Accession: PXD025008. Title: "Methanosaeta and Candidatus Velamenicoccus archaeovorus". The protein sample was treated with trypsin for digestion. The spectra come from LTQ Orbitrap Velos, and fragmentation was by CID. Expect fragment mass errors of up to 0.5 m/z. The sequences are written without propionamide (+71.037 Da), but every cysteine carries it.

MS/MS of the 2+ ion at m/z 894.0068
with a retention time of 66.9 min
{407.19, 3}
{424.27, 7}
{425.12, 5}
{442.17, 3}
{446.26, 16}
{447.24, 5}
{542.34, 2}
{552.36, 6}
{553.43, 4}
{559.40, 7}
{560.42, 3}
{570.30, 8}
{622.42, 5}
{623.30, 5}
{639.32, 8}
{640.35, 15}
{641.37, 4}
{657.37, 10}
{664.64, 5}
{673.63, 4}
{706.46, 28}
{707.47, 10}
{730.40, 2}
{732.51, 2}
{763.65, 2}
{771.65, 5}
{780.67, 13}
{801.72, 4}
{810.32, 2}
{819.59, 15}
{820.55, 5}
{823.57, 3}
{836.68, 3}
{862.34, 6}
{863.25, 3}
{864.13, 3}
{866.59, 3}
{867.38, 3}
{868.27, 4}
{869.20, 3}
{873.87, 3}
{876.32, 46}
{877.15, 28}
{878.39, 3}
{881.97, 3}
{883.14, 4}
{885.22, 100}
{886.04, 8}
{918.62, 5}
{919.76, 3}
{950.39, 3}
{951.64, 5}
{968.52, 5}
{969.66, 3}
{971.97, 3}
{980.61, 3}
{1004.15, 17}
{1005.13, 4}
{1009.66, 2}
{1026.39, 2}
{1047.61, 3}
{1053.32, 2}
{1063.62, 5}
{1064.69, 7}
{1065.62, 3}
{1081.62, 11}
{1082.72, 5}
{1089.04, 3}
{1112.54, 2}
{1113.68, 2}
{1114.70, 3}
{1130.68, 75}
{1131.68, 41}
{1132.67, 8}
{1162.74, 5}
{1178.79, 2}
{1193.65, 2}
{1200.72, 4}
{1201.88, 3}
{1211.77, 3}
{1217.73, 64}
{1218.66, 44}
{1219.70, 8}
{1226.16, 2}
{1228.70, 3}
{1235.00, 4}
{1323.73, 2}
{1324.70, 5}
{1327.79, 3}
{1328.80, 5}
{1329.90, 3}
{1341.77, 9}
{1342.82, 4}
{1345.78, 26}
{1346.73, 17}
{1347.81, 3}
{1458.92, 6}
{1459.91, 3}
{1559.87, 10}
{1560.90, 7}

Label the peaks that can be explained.
  446.26 y4
  559.40 y5
  706.46 y6
  819.59 y7
  918.62 y8
  1130.68 y10
  1217.73 y11
  1345.78 y12
  1458.92 y13
  1559.87 y14
  780.67 y14^2
  570.30 b5
  657.37 b6
  968.52 b9
  1081.62 b10
  1228.70 b11
  1341.77 b12
  1327.79 y12-H2O
  1328.80 y12-NH3
  424.27 b4-H2O
  552.36 b5-H2O
  639.32 b6-H2O
  640.35 b6-NH3
  1063.62 b10-H2O
  1323.73 b12-H2O
  1324.70 b12-NH3
  885.22 parent-H2O^2
  447.24 y4+i
  560.42 y5+i
  641.37 b6-NH3+i
  707.47 y6+i
  820.55 y7+i
  919.76 y8+i
  969.66 b9+i
  1082.72 b10+i
  1131.68 y10+i
  1218.66 y11+i
  1329.90 y12-NH3+i
  1342.82 b12+i
  1346.73 y12+i
  1459.91 y13+i
  1560.90 y14+i

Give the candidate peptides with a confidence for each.
QVTLQSPDVIFIGTIR (confidence 0.99)